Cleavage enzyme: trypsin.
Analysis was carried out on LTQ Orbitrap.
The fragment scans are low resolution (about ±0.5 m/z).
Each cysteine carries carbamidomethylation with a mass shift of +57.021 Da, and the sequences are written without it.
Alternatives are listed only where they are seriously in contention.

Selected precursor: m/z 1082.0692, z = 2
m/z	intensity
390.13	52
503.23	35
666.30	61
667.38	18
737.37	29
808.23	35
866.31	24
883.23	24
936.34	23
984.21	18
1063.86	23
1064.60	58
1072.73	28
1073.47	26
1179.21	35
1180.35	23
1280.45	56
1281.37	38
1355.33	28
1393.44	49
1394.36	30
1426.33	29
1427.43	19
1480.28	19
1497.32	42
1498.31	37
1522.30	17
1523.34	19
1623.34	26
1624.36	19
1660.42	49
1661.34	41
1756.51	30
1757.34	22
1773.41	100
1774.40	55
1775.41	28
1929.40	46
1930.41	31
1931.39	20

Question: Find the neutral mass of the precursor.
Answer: Neutral mass = 2 × (m/z − 1.00728) = 2162.124 Da.

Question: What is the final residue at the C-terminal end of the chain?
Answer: The residue is lysine (K).

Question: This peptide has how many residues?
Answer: Residues: 20.

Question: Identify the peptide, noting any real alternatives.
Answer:
1) LNAQLTELTDQQAAYIGVSK, confident

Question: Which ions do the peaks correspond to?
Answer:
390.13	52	y4
503.23	35	y5
666.30	61	y6
667.38	18	y6 iso1
737.37	29	y7
808.23	35	y8
866.31	24	b8-NH3
883.23	24	b8
936.34	23	y9
984.21	18	b9
1063.86	23	?
1064.60	58	y10
1072.73	28	parent-H2O++
1073.47	26	?
1179.21	35	y11
1180.35	23	y11 iso1
1280.45	56	y12
1281.37	38	y12 iso1
1355.33	28	b12
1393.44	49	y13
1394.36	30	y13 iso1
1426.33	29	b13
1427.43	19	b13 iso1
1480.28	19	?
1497.32	42	b14
1498.31	37	b14 iso1
1522.30	17	y14
1523.34	19	y14 iso1
1623.34	26	y15
1624.36	19	y15 iso1
1660.42	49	b15
1661.34	41	b15 iso1
1756.51	30	b16-NH3
1757.34	22	b16-NH3 iso1
1773.41	100	?
1774.40	55	?
1775.41	28	?
1929.40	46	?
1930.41	31	?
1931.39	20	?

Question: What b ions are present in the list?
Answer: b8, b9, b12, b13, b14 and b15.

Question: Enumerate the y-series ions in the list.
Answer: y4, y5, y6, y7, y8, y9, y10, y11, y12, y13, y14 and y15.

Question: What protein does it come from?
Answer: Adenosylhomocysteinase (ahcY, B2U774, Ralstonia pickettii), residues 444 to 463.

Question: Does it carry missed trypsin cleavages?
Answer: No site was missed.